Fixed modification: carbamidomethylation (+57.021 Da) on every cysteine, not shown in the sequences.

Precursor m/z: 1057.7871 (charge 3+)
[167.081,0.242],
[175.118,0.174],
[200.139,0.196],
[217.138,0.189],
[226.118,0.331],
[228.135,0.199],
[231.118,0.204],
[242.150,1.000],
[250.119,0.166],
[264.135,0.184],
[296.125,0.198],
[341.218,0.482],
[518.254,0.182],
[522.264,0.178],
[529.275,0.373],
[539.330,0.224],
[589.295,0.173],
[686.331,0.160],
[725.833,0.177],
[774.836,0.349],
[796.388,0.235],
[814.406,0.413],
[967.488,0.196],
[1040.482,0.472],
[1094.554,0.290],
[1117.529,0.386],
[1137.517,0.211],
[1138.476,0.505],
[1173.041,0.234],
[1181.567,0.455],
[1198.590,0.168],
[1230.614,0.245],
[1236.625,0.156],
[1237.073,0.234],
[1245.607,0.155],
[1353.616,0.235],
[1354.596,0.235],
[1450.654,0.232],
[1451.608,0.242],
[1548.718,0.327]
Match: KTPQSLEMMAIES[+79.9663]PPPSEPAAAECQS[+79.9663]PK (40%); alternatively KT[+79.9663]PQSLEMMAIESPPPSEPAAAECQS[+79.9663]PK (30%); alternatively KTPQS[+79.9663]LEMMAIESPPPSEPAAAECQS[+79.9663]PK (20%)
Protein match: Caskin-1 (Caskin1, Q6P9K8)
Measured neutral mass: 3170.339 Da
Ions assigned under the best match: {"b4^2+": 228.14, "PQSLEM internal": 686.33, "y14^2+": 774.84, "y10": 1138.48, "b23^2+": 1237.07, "y13": 1451.61}

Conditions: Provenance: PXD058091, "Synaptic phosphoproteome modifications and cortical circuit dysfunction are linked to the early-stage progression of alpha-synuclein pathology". Sample organism: Mus musculus. Conditions of this sample: strain: C57; material: sensorimotor cortex homogenate; treatment: monomeric alpha-synuclein (control); time: 3 months post-injection; extract: phosphopeptide enrichment (PolyMAC). Digest: trypsin. Acquired on Orbitrap Fusion Lumos with HCD.